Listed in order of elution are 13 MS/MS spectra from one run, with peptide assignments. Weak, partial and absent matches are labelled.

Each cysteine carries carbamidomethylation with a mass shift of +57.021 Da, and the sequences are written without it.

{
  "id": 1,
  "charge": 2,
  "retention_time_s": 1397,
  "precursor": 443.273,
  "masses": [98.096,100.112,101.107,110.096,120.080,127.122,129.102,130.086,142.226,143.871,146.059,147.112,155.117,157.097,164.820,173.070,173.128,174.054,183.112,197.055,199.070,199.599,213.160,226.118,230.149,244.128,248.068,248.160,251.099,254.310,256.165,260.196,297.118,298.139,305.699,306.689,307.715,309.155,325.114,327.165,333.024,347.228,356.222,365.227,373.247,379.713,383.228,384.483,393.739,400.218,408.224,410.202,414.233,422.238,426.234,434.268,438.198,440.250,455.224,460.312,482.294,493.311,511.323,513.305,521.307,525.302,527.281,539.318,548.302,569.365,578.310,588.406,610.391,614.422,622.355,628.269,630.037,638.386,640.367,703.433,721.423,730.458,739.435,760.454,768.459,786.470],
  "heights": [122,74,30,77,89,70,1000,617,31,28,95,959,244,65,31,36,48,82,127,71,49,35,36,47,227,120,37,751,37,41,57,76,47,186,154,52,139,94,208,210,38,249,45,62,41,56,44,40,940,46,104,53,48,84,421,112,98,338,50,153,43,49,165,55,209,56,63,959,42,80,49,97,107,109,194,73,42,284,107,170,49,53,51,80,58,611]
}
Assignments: no assignments
Call: unidentified
Neutral mass: 884.531 Da

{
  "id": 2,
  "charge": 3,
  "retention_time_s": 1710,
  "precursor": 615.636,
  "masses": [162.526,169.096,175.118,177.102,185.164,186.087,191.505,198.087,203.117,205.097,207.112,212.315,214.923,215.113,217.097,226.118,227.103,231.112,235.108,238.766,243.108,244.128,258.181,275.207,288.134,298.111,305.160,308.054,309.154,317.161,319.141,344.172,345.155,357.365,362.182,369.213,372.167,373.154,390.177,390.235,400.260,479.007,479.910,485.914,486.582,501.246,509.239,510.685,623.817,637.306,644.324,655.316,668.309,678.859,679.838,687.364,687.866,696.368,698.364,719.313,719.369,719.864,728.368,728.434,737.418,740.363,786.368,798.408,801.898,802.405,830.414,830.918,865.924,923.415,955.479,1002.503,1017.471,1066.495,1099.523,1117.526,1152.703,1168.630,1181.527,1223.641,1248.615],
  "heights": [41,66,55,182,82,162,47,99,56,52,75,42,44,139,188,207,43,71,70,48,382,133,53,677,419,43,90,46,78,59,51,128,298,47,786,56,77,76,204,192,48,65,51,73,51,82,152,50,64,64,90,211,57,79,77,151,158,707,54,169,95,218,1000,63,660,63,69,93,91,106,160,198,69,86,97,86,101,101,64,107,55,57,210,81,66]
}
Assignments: 275.207 y2 +KK | 390.235 y3 +D | 737.418 y6 +SFI | 369.213 y6²⁺ | 955.479 y7 +W(+31.99) | 644.324 y10²⁺ +GM(+15.99)K | 679.838 y11²⁺ +A | 728.368 y12²⁺ +P | 801.898 y13²⁺ +F | 830.414 y14²⁺ +G | 865.924 y15²⁺ +A | 186.087 b3 +GGA | 243.108 b4 +G | 390.177 b5 +F | 258.181 y2-NH3 | 1223.641 y10-CH4SO | 696.368 y12-CH4SO²⁺ | 719.369 y12-H2O²⁺ | 798.408 y14-CH4SO²⁺ | 372.167 b5-H2O | 215.113 a4 | 362.182 a5 | 226.118 int(PAG) | 373.154 int(PAGM(+15.99)) | 501.246 int(PAGM(+15.99)K) | 719.313 int(PAGM(+15.99)KW(+31.99)) | 802.405 y13²⁺ isotope | 830.918 y14²⁺ isotope
Call: GGAGFPAGM(+15.99)KW(+31.99)SFIDKK, probability 0.90
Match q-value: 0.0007; Neutral mass: 1843.886 Da

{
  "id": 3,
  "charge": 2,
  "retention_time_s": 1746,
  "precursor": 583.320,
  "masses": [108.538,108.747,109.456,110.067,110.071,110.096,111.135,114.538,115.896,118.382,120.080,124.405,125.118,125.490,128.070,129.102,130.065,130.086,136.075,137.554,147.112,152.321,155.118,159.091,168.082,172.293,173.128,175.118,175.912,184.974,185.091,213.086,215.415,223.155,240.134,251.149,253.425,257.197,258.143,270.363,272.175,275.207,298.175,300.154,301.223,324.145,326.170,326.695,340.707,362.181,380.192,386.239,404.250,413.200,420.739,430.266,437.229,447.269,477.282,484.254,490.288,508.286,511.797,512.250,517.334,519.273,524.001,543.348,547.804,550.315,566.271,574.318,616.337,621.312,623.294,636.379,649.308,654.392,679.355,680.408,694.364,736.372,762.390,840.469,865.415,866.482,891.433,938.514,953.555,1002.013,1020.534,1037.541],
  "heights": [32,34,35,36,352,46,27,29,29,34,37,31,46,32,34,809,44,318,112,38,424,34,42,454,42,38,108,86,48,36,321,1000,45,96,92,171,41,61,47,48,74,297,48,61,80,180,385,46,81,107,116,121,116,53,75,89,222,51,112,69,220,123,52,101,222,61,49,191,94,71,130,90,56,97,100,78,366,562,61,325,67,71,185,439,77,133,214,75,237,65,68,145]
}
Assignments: 147.112 y1 +K | 275.207 y2 +K | 404.250 y3 +E | 517.334 y4 +I | 654.392 y5 +H | 840.469 y6 +W | 420.739 y6²⁺ | 953.555 y7 +L | 477.282 y7²⁺ | 213.086 b2 +(+26.02)-AD | 326.170 b3 +L | 512.250 b4 +W | 649.308 b5 +H | 762.390 b6 +I | 891.433 b7 +E | 129.102 y1-H2O | 130.086 y1-NH3 | 257.197 y2-H2O | 386.239 y3-H2O | 636.379 y5-H2O | 185.091 a2 | 298.175 a3 | 484.254 a4 | 621.312 a5 | 574.318 precursor-H2O²⁺ | 223.155 int(HI-CO) | 240.134 int(EK-H2O) | 251.149 int(HI) | 258.143 int(EK) | 324.145 int(WH) | 362.181 int(HIE-H2O) | 380.192 int(HIE) | 437.229 int(LWH) | 508.286 int(HIEK) | 550.315 int(LWHI) | 566.271 int(WHIE) | 110.071 immonium H | 159.091 immonium W
Call: (+26.02)-ADLWHIEKK, probability 0.90
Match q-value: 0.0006; Neutral mass: 1164.625 Da

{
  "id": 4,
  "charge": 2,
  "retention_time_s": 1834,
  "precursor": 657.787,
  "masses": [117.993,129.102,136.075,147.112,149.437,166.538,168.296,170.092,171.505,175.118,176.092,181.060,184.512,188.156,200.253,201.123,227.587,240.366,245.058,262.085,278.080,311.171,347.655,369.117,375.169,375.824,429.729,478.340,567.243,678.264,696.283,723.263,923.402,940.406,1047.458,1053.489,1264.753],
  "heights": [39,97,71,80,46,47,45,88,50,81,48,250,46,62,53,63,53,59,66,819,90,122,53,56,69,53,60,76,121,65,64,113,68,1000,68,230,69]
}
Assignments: 147.112 y1 +K | 567.243 y5 | 696.283 y6 +E | 940.406 y8 +PF | 1053.489 y9 +I | 262.085 b2 +NM(+15.99) | 375.169 b3 +I | 129.102 y1-H2O | 201.123 y2-NH3 | 245.058 b2-NH3 | 311.171 b3-CH4SO | 723.263 int(PFEGM(+31.99)E)
Call: NM(+15.99)IPFEGM(+31.99)EAK, probability 0.85; something else, probability 0.15
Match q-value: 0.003; Neutral mass: 1313.559 Da

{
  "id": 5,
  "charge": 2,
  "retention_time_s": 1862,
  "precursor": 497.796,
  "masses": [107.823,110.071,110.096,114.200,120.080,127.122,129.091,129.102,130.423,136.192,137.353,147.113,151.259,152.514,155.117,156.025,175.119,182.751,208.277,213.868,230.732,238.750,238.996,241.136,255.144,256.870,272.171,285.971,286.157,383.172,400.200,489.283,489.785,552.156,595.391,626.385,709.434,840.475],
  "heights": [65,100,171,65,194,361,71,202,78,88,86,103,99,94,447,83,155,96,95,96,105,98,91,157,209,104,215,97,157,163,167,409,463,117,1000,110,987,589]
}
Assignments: 175.119 y1 +R | 272.171 y2 +P | 595.391 y5 +PII | 709.434 y6 +N | 840.475 y7 +M | 155.117 b1 +(+26.02)-K | 286.157 b2 +M | 400.200 b3 +N | 255.144 y2-NH3 | 383.172 b3-NH3 | 127.122 a1 | 489.283 precursor-NH3²⁺ | 489.785 precursor-NH3²⁺ isotope
Call: (+26.02)-KMNPIIPR, probability 0.90
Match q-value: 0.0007; Neutral mass: 993.577 Da

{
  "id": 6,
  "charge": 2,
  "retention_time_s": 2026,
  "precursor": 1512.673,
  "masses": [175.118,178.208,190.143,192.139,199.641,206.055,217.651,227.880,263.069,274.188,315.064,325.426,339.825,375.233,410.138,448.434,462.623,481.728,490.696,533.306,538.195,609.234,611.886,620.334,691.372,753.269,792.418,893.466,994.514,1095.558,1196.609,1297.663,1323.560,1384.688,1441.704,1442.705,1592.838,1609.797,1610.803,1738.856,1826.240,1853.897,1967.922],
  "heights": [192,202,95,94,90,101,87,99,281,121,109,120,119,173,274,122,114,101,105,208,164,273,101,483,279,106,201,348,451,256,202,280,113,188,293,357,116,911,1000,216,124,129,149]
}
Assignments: 175.118 y1 +R | 274.188 y2 +V | 375.233 y3 +T | 533.306 y5 +GT | 620.334 y6 +S | 691.372 y7 +A | 792.418 y8 +T | 893.466 y9 +T | 994.514 y10 +T | 1095.558 y11 +T | 1196.609 y12 +T | 1297.663 y13 +T | 1384.688 y14 +S | 1441.704 y15 +G | 1609.797 y17 +PA | 263.069 b2 +M(+15.99)D | 410.138 b3 +F | 538.195 b4 +Q | 609.234 b5 +A | 1442.705 y15 isotope | 1610.803 y17 isotope
Call: M(+15.99)DFQATNSFNDQPAGSTTTTTTASGTTVR, probability 0.99
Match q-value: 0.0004; Neutral mass: 3023.331 Da; Peptide ends: one end was not made by the enzyme

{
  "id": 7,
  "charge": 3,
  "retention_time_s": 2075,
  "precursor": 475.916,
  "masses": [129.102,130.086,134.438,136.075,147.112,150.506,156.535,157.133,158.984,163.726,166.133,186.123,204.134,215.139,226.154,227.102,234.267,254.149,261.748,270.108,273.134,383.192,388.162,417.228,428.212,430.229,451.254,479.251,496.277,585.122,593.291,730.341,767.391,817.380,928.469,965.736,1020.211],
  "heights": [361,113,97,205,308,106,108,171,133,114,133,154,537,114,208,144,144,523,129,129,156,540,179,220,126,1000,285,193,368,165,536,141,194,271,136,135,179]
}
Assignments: 147.112 y1 +K | 204.134 y2 +G | 430.229 y4 +PE | 593.291 y5 +Y | 817.380 y7 +SH | 254.149 b2 +(+26.02)-IN | 383.192 b3 +E | 496.277 b4 +L | 417.228 b7²⁺ +ISH | 129.102 y1-H2O | 130.086 y1-NH3 | 186.123 y2-H2O | 479.251 b4-NH3 | 226.154 a2 | 227.102 int(PE) | 388.162 int(SHY) | 136.075 immonium Y
Call: (+26.02)-INELISHYPEGK, probability 0.90
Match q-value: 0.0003; Neutral mass: 1424.726 Da

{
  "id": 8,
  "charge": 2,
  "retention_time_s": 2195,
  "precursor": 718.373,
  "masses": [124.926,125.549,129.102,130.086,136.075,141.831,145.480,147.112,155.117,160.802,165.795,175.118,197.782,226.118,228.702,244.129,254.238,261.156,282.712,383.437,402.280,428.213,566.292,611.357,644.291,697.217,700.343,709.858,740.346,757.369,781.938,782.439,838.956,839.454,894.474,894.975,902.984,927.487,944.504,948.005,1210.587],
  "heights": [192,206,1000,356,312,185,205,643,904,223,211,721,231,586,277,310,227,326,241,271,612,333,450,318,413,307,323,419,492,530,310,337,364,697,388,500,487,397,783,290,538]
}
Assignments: 147.112 y1 +K | 261.156 y2 +N | 566.292 y5 +SAF | 1210.587 y11 | 155.117 b1 +(+26.02)-K | 428.213 b4 +ASD | 644.291 b6 +TD | 757.369 b7 +L | 129.102 y1-H2O | 130.086 y1-NH3 | 244.129 y2-NH3 | 740.346 b7-NH3 | 709.858 precursor-NH3²⁺
Call: (+26.02)-KASDTDLISAFNK, probability 0.70; something else, probability 0.30
Neutral mass: 1434.731 Da

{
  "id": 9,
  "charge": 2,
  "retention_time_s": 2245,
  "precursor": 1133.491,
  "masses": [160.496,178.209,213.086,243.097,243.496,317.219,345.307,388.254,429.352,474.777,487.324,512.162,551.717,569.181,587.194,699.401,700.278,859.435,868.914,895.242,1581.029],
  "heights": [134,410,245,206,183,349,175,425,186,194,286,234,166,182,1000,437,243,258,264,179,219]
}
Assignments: 317.219 y3 +GLK | 388.254 y4 +A | 487.324 y5 +V | 699.401 y7 +PD | 859.435 y8 +C | 868.914 y16²⁺ | 243.097 b2 +(+26.02)-DT | 587.194 b6 | 700.278 b7 +I | 512.162 b5-H2O | 569.181 b6-H2O | 213.086 int(PD)
Call: (+26.02)-DTDGDGIYDKDDACPDVAGLK, probability 0.35; something else, probability 0.65
Neutral mass: 2264.967 Da

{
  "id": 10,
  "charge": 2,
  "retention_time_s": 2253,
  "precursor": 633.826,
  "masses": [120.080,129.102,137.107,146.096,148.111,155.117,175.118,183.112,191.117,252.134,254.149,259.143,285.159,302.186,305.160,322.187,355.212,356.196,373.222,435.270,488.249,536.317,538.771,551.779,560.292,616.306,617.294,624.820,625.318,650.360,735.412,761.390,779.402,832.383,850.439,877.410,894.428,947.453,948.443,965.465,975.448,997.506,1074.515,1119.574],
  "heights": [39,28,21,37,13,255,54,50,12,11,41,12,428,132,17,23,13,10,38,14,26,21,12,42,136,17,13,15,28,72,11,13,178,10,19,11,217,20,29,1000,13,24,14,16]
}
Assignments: no assignments
Call: no reliable match
Neutral mass: 1265.637 Da

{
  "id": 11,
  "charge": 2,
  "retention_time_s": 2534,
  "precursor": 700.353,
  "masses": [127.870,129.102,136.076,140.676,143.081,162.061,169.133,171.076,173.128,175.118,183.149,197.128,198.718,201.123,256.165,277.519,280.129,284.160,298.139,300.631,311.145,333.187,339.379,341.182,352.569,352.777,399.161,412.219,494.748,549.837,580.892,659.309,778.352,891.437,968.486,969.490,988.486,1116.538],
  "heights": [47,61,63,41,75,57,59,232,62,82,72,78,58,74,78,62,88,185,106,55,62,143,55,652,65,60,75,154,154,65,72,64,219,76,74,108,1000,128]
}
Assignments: 175.118 y1 +R | 333.187 y3 +SA | 778.352 y7 | 891.437 y8 +L | 988.486 y9 +P | 494.748 y9²⁺ | 1116.538 y11 +GA | 171.076 b2 +(+26.02)-SG | 284.160 b3 +L | 341.182 b4 +G | 412.219 b5 +A | 143.081 a2 | 256.165 a3
Call: (+26.02)-SGLGAPLGCLDSAR, probability 0.90
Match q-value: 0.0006; Neutral mass: 1398.691 Da

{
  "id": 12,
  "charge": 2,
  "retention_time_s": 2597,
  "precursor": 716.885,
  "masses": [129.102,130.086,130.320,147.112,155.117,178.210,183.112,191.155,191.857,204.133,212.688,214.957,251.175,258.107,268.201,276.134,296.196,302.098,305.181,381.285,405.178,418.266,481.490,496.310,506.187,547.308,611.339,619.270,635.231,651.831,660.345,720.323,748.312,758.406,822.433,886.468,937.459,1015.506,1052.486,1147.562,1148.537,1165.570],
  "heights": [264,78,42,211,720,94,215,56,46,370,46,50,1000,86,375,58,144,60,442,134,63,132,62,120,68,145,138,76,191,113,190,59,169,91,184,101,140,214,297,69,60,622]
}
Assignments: 147.112 y1 +K | 204.133 y2 +G | 305.181 y3 +T | 418.266 y4 +I | 547.308 y5 +E | 822.433 y7 +FQ | 937.459 y8 +D | 1052.486 y9 +D | 1165.570 y10 +I | 268.201 b2 +(+26.02)-IK | 381.285 b3 +I | 496.310 b4 +D | 611.339 b5 +D | 758.406 b6 +F | 886.468 b7 +Q | 1015.506 b8 +E | 129.102 y1-H2O | 130.086 y1-NH3 | 1147.562 y10-H2O | 1148.537 y10-NH3 | 251.175 b2-NH3 | 258.107 int(QE) | 276.134 int(FQ) | 405.178 int(FQE) | 506.187 int(DDFQ)
Call: (+26.02)-IKIDDFQEITGK, probability 0.85; something else, probability 0.15
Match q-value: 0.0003; Neutral mass: 1431.755 Da

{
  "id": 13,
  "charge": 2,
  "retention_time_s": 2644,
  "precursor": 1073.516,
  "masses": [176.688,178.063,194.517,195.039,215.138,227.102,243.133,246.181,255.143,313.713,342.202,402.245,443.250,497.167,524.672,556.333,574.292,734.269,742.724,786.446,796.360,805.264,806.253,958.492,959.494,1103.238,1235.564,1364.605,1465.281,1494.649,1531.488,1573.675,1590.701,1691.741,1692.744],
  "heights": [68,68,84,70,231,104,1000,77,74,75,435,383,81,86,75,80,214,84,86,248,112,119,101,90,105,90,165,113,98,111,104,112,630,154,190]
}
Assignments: 402.245 y3 +LNR | 574.292 y5 +GD | 786.446 y7 +IV | 958.492 y9 +GD | 1235.564 y11 +NM(+31.99) | 1364.605 y12 +E | 1590.701 y14 +PE | 1691.741 y15 +T | 243.133 b2 +IE | 342.202 b3 +V | 556.333 b5 +IT | 1573.675 y14-NH3 | 215.138 a2 | 227.102 int(PE) | 443.250 int(EVIT) | 959.494 y9 isotope | 1692.744 y15 isotope
Call: IEVITPEENM(+31.99)GDIVGDLNR, probability 0.90
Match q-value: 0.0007; Neutral mass: 2145.017 Da

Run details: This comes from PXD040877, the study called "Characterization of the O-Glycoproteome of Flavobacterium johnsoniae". Sample from Flavobacterium johnsoniae UW101. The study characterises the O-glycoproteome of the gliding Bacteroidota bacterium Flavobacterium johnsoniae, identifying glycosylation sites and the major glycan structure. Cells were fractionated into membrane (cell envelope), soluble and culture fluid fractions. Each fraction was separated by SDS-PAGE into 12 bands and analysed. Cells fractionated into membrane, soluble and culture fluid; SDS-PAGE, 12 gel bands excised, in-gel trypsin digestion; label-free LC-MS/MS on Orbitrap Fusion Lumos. Conditions of this sample: strain: UW101; extract: SDS-PAGE gel bands, trypsin digest. Protein digestion was performed with trypsin. Mass spectrometer: Orbitrap Fusion Lumos.